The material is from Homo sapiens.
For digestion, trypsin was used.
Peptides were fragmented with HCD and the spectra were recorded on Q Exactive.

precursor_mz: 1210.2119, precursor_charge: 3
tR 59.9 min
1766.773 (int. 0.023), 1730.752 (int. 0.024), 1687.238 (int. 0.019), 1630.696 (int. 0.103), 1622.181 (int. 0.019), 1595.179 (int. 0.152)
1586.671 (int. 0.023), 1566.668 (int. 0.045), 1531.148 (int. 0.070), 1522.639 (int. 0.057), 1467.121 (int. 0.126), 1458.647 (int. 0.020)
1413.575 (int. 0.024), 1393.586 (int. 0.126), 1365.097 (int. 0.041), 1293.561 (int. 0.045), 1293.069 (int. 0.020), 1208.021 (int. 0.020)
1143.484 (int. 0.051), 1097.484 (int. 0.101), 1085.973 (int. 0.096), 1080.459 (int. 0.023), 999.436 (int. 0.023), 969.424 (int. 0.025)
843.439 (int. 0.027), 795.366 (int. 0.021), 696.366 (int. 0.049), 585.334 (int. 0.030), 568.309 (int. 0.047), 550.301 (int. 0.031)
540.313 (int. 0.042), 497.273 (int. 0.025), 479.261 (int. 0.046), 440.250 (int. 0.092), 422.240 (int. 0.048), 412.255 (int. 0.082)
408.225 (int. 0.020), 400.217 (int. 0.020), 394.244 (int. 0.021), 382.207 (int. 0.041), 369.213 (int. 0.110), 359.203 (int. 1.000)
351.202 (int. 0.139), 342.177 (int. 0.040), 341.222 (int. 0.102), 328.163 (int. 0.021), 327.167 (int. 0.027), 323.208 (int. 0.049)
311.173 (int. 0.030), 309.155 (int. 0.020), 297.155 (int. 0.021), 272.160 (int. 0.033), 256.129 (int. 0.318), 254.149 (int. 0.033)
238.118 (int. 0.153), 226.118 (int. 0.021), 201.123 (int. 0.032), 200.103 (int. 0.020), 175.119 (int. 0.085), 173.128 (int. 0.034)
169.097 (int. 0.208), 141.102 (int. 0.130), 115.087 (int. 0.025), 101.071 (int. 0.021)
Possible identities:
  PASLAGAQFGGSGLEDRPSSGSWGSGDQSSSSFDPSR (confident, 99%)
Chemical formula: C151H226N46O59 | Theoretical neutral mass: 3627.6098 Da | Precursor error: +1.1 ppm | Share of listed intensity explained: 90% | Residues whose order the peaks leave open: P1-A2, G11-S12, G13-L14, R17-W23, G24-D27, S31-D34, P35-S36
Matched peaks:
1766.773 (int. 0.023) [?], 1730.752 (int. 0.024) [y_35(2+)], 1687.238 (int. 0.019) [y_34(2+)], 1630.696 (int. 0.103) [y_33(2+)], 1622.181 (int. 0.019) [y_33-NH3(2+)], 1595.179 (int. 0.152) [y_32(2+)]
1586.671 (int. 0.023) [y_32-NH3(2+)], 1566.668 (int. 0.045) [y_31(2+)], 1531.148 (int. 0.070) [y_30(2+)], 1522.639 (int. 0.057) [y_30-NH3(2+)], 1467.121 (int. 0.126) [y_29(2+)], 1458.647 (int. 0.020) [y_29-NH3(2+)]
1413.575 (int. 0.024) [y_14], 1393.586 (int. 0.126) [y_28(2+)], 1365.097 (int. 0.041) [y_27(2+)], 1293.561 (int. 0.045) [y_25(2+) M+1], 1293.069 (int. 0.020) [y_25(2+)], 1208.021 (int. 0.020) [y_23(2+)]
1143.484 (int. 0.051) [y_22(2+)], 1097.484 (int. 0.101) [y_10], 1085.973 (int. 0.096) [y_21(2+)], 1080.459 (int. 0.023) [y_10-NH3], 999.436 (int. 0.023) [?], 969.424 (int. 0.025) [y_9]
843.439 (int. 0.027) [b_9], 795.366 (int. 0.021) [y_7], 696.366 (int. 0.049) [b_8], 585.334 (int. 0.030) [?], 568.309 (int. 0.047) [b_7], 550.301 (int. 0.031) [b_7-H2O]
540.313 (int. 0.042) [a_7], 497.273 (int. 0.025) [b_6], 479.261 (int. 0.046) [b_6-H2O], 440.250 (int. 0.092) [b_5], 422.240 (int. 0.048) [b_5-H2O], 412.255 (int. 0.082) [a_5]
408.225 (int. 0.020) [?], 400.217 (int. 0.020) [?], 394.244 (int. 0.021) [?], 382.207 (int. 0.041) [?], 369.213 (int. 0.110) [b_4], 359.203 (int. 1.000) [y_3]
351.202 (int. 0.139) [b_4-H2O], 342.177 (int. 0.040) [y_3-NH3], 341.222 (int. 0.102) [?], 328.163 (int. 0.021) [AGAQ internal], 327.167 (int. 0.027) [?], 323.208 (int. 0.049) [?]
311.173 (int. 0.030) [?], 309.155 (int. 0.020) [?], 297.155 (int. 0.021) [?], 272.160 (int. 0.033) [ASL internal], 256.129 (int. 0.318) [b_3], 254.149 (int. 0.033) [ASL-H2O internal]
238.118 (int. 0.153) [b_3-H2O], 226.118 (int. 0.021) [?], 201.123 (int. 0.032) [SL internal], 200.103 (int. 0.020) [AQ internal], 175.119 (int. 0.085) [y_1], 173.128 (int. 0.034) [SL-CO internal]
169.097 (int. 0.208) [b_2], 141.102 (int. 0.130) [a_2], 115.087 (int. 0.025) [?], 101.071 (int. 0.021) [immonium Q]